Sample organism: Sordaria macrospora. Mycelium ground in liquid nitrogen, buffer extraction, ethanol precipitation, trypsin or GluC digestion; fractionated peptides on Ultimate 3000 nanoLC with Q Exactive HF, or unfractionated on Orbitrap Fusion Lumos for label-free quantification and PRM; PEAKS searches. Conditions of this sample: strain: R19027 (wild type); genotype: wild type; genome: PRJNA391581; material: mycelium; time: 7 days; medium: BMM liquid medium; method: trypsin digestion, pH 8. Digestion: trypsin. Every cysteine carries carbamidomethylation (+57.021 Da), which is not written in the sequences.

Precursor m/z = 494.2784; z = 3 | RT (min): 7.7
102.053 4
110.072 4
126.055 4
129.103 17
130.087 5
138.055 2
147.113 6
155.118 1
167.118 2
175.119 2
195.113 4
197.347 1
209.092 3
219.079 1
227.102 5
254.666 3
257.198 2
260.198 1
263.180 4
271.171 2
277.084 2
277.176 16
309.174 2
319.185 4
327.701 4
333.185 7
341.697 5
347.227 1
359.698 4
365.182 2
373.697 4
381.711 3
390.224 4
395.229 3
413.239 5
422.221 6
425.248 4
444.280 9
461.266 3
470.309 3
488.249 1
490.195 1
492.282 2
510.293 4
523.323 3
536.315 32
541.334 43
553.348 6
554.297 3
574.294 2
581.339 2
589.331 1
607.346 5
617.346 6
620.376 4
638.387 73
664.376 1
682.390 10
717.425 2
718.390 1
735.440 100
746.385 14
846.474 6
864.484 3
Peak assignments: 129.103 b2++; 130.087 y1-NH3+; 147.113 y1+; 167.118 int PP-CO; 195.113 int PP; 209.092 int EP-H2O; 219.079 int AM[Oxidation]; 227.102 int EP; 257.198 b2+; 260.198 y2+; 271.171 y5++; 277.084 int M[Oxidation]E; 309.174 b6++; 347.227 y3+; 365.182 b7-NH3++; 373.697 b7++; 395.229 int PPSL; 422.221 b8++; 444.280 y4+; 470.309 b5+; 492.282 int PPPSL; 523.323 y5-H2O+; 541.334 y5+; 553.348 b6-CH4SO+; 589.331 int PPPPSL; 617.346 b6+; 620.376 y6-H2O+; 638.387 y6+; 682.390 b7-CH4SO+; 717.425 y7-H2O+; 718.390 a7+; 735.440 y7+; 746.385 b7+; 846.474 y8-H2O+; 864.484 y8+
Candidate sequences:
#1 KKAAAM[Oxidation]EPPPPSLK - almost certain, 99%
PTMs: oxidation on M6
Error: +1.0 ppm
Share of listed intensity explained: 72%
Bond coverage: 10 of 13
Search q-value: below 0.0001
Protein match: Vacuolar protein sorting-associated protein 1 (SMACR_04485, A0A8S8ZX08)
Location: 593-606
Precursor neutral mass: 1479.813 Da
Residues the ladder does not order: none